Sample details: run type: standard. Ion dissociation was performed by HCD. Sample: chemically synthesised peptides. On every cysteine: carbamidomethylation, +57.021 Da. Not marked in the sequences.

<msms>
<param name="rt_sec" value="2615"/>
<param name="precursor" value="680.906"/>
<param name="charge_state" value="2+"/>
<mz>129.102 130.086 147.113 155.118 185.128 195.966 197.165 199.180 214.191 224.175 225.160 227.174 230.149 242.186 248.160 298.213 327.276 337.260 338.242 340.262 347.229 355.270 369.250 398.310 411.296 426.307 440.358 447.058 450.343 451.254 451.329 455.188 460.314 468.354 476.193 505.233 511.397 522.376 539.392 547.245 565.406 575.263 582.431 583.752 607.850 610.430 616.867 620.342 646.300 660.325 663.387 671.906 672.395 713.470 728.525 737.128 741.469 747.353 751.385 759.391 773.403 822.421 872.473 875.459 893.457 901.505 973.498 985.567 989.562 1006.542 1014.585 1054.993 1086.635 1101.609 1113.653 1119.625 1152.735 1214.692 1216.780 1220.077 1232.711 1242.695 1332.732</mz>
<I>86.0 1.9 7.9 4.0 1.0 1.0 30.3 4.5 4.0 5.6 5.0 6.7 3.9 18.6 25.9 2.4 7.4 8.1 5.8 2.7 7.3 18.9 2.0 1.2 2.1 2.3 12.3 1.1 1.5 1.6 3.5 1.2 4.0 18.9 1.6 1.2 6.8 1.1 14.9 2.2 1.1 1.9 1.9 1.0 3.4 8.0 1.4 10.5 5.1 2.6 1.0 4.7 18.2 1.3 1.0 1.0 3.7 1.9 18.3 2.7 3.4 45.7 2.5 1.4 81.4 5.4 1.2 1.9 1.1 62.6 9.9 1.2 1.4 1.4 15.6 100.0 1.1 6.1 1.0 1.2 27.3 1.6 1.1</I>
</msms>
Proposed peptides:
- KILLAAMCLVTK (prob. 0.99)
Modified residues: only the fixed ones | Matched intensity: 89% | Precursor neutral mass: 1359.797 Da | Order taken from the database: none
Peaks accounted for: 129.102 (y1-H2O), 130.086 (y1-NH3), 147.113 (y1), 185.128 (int(LA)), 199.180 (int(IL-CO)), 214.191 (a2), 224.175 (b2-H2O), 225.160 (b2-NH3), 227.174 (int(IL)), 230.149 (y2-H2O), 242.186 (b2), 248.160 (y2), 298.213 (int(LLA)), 327.276 (a3), 337.260 (b3-H2O), 338.242 (b3-NH3), 340.262 (int(ILL)), 347.229 (y3), 355.270 (b3), 369.250 (int(LLAA)), 411.296 (int(ILLA)), 440.358 (a4), 450.343 (b4-H2O), 451.254 (b8(2+)), 451.329 (b4-NH3), 460.314 (y4), 468.354 (b4), 511.397 (a5), 539.392 (b5), 582.431 (a6), 607.850 (b11(2+)), 610.430 (b6), 620.342 (y5), 671.906 (precursor-H2O(2+)), 672.395 (precursor-NH3(2+)), 713.470 (a7), 741.469 (b7), 751.385 (y6), 822.421 (y7), 893.457 (y8), 901.505 (b8), 1006.542 (y9), 1014.585 (b9), 1101.609 (y10-H2O), 1113.653 (b10), 1119.625 (y10), 1214.692 (b11), 1232.711 (y11)